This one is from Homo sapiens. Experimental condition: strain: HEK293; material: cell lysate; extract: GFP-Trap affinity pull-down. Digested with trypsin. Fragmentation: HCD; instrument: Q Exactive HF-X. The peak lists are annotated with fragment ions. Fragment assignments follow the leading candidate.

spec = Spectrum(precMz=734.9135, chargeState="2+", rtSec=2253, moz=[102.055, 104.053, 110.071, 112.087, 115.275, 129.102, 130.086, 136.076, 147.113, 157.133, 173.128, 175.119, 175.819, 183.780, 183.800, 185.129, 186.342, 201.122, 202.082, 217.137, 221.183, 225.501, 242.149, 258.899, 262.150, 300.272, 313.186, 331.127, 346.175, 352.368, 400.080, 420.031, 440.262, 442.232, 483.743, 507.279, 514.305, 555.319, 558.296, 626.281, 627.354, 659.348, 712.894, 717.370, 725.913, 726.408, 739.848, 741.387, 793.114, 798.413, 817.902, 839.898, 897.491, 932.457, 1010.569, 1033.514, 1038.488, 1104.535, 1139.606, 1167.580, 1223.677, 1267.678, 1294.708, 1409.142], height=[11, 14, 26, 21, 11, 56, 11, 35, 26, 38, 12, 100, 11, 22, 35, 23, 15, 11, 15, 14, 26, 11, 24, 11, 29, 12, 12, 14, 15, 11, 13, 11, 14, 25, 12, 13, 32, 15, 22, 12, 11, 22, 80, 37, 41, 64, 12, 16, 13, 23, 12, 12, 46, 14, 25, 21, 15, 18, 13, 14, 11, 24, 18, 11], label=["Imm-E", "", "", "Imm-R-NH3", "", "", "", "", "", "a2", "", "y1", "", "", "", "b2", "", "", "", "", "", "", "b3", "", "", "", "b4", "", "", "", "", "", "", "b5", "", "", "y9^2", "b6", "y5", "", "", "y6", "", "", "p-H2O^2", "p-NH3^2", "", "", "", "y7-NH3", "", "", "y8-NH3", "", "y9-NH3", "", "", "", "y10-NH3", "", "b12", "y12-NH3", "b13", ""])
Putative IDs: {"ALGAEIVRTPTNAR": 0.99}
PTMs: none
Calculated monoisotopic mass: 1467.8158 Da
Mass error: -2.3 ppm
Share of listed intensity explained: 43%
Backbone bonds with an ion: 9 of 13
Protein match: Cystathionine beta-synthase (CBS, P35520)
Observed mass: 1467.812 Da
Order taken from the database: A1-L2, V7-R8, P10-N12